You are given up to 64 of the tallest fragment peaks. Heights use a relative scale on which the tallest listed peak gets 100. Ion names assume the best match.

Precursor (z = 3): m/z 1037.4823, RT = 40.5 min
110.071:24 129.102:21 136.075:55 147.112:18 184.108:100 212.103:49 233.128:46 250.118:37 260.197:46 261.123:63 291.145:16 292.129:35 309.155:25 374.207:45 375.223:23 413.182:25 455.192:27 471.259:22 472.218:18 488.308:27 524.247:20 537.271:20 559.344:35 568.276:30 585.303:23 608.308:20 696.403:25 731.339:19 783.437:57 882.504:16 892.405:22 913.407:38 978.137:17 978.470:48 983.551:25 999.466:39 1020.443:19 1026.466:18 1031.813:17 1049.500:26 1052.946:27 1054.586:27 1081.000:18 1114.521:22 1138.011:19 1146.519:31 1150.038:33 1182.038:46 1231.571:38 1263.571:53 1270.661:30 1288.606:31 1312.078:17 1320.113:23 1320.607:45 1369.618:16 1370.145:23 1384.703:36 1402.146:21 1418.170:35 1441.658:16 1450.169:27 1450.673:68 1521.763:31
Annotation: immonium H 110.071; y1-H2O+ 129.102; immonium Y 136.075; y1+ 147.112; a2+ 184.108; b2+ 212.103; internal PY-CO 233.128; y2+ 260.197; internal PY 261.123; b3-H2O+ 291.145; b3-NH3+ 292.129; b3+ 309.155; internal PYL 374.207; y3+ 375.223; b4-NH3+ 455.192; internal PPYL 471.259; b4+ 472.218; y4+ 488.308; internal PYLY 537.271; y5+ 559.344; b5-NH3+ 568.276; b5+ 585.303; internal PYLYA 608.308; y6+ 696.403; b6-NH3+ 731.339; y7+ 783.437; y8+ 882.504; y9+ 983.551; y26+++ 999.466; b9-NH3+ 1020.443; prec-NH3+++ 1031.813; y10+ 1054.586; y19++ 1081.000; y20-CH4SO++ 1114.521; y20-NH3++ 1138.011; y20++ 1146.519; y21-CH4SO++ 1150.038; y21++ 1182.038; y22-CH4SO++ 1231.571; y22++ 1263.571; y12+ 1270.661; b23++ 1312.078; y23++ 1320.113; y23++ isotope 1320.607; y13+ 1384.703; y25-CH4SO++ 1418.170; y25-NH3++ 1441.658; y25++ 1450.169; y25++ isotope 1450.673; y14+ 1521.763
Sequence: NPPYLYAMSYNQM[+15.9949]HNSEATVSHALDIK [90%]; alternatively NPPYLYAM[+15.9949]SYNQMHNSEATVSHALDIK [10%]
Modifications: oxidation on M13 | Elemental formula: C136H204N36O44S2 | Theoretical neutral mass: 3109.4274 Da | Mass error: -0.7 ppm | Matched intensity: 81% | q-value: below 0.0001 | Measured neutral mass: 3109.425 Da | Residues whose order the peaks leave open: S9-M13, S16-E17

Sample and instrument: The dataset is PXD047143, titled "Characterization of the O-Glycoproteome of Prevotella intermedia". organism=Prevotella intermedia ATCC 25611 = DSM 20706. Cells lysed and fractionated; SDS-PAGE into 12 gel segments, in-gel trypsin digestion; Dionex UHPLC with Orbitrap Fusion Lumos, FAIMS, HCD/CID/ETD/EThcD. Sample details: strain: ATCC 25611. Digestion: trypsin. MS/MS acquired on Orbitrap Fusion Lumos.